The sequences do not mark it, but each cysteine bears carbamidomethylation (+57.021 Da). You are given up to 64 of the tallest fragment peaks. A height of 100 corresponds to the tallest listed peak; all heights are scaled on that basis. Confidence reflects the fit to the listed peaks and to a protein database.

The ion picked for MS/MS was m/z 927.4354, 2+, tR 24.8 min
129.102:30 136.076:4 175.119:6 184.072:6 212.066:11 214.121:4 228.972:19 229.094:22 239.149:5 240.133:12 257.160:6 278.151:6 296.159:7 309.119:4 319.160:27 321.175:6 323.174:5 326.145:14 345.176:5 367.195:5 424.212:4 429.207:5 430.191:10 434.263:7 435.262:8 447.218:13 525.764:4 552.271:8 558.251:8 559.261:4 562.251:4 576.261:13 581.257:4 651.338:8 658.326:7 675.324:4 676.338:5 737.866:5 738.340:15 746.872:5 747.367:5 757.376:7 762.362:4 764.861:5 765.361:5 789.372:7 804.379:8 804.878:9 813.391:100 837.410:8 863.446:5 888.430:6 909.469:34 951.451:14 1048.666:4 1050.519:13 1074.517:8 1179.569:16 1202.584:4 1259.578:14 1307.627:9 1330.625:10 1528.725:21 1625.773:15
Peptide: NNPPTAGQGEVNVEQKGN[+0.9840]
Match confidence: 0.99
Not ruled out: none
Mods: deamidation on N18 | Molecular formula: C75H120N24O31 | Monoisotopic mass: 1852.8551 Da | Cleavages seen: 12 of 17 | Measured neutral mass: 1852.856 Da
Annotation: b2-NH3 (212.07), b2 (229.09), internal QK (257.16), internal PPT-H2O (278.15), internal PPT (296.16), b3-NH3 (309.12), y3 (319.16), b3 (326.15), internal PPTA (367.20), y4-H2O (429.21), y4-NH3 (430.19), y4 (447.22), y5-H2O (558.25), y5 (576.26), y6 (675.32), b8-H2O (762.36), y15 2+ (764.86), y15 2+ M+1 (765.36), y7 (789.37), y16-H2O 2+ (804.38), y16-NH3 2+ (804.88), y16 2+ (813.39), y8 (888.43), y10 (1074.52), y11 (1202.58), y12 (1259.58), y13 (1330.63), y15 (1528.73), y16 (1625.77)

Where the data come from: Experimental condition: organism: Metallosphaera javensis and Candidatus Micrarchaeota ARM-1; material: whole cells; treatment: co-culture with symbiont ARM-1. Proteins were cut into peptides with trypsin. These are HCD spectra acquired on Orbitrap Exploris 480.